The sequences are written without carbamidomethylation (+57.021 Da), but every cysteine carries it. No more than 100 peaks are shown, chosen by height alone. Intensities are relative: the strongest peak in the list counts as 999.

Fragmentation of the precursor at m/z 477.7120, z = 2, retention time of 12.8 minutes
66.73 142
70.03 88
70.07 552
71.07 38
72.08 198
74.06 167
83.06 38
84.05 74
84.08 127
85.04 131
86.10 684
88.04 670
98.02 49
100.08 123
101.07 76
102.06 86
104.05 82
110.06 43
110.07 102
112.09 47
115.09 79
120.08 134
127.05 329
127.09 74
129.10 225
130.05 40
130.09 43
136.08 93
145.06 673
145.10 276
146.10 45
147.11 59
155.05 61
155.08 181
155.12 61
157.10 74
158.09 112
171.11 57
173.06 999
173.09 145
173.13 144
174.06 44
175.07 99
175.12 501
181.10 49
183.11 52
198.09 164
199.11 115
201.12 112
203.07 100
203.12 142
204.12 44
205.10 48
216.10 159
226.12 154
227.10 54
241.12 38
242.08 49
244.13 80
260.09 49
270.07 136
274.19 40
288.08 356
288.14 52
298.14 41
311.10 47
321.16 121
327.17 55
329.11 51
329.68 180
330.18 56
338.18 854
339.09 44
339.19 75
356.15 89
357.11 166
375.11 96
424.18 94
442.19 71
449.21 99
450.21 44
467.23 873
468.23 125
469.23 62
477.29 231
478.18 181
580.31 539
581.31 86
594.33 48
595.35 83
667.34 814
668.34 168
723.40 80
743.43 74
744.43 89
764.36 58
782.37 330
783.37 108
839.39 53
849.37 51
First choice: DGDSLEYR
Confidence: 0.99
Modified residues: none
Elemental formula: C39H59N11O17
Mass error: +0.4 ppm
Share of listed intensity explained: 60%
Cleavages seen: 7 of 7
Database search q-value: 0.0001
Organism: Myxococcus xanthus
Stretches of unproven order: none
Fragment ions: b(2)+ at 173.06, y(3)+ at 467.23, y(2)+ at 338.18, y(5)+ at 667.34, immonium L/I at 86.10, a(2)+ at 145.06, a(1)+ at 88.04, y(4)+ at 580.31, y(1)+ at 175.12, b(3)+ at 288.08, y(6)+ at 782.37, y(5)+ isotope at 668.34, b(4)-H2O+ at 357.11, internal-SL-CO at 173.13, b(3)-H2O+ at 270.07, y(3)+ isotope at 468.23, y(2)-NH3+ at 321.16, y(1)-NH3+ at 158.09, internal-SL at 201.12, y(6)+ isotope at 783.37, internal-DS at 203.07, internal-DS-CO at 175.07, y(3)-H2O+ at 449.21, b(4)+ at 375.11, immonium Y at 136.08, immonium E at 102.06, y(4)+ isotope at 581.31, y(2)+ isotope at 339.19, immonium E-H2O at 84.05, y(3)+ 2nd isotope at 469.23, b(2)-H2O+ at 155.05, y(6)-H2O+ at 764.36, y(7)+ at 839.39, internal-SL-H2O at 183.11, a(3)+ at 260.09, immonium R-NH3 at 112.09, b(2)+ isotope at 174.06

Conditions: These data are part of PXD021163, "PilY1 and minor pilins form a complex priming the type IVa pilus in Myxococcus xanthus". Sample species: Myxococcus xanthus DK 1622. Cells lysed in 2% SLS at 95 °C, reduced (TCEP), alkylated (iodoacetamide), acetone precipitated, trypsin digested, C18 desalted; nanoLC C18 120 min gradient on Q Exactive Plus, data-dependent MS/MS, label-free quantification (iBAQ). The sample: strain: DK1622 derivative. For digestion, trypsin was used.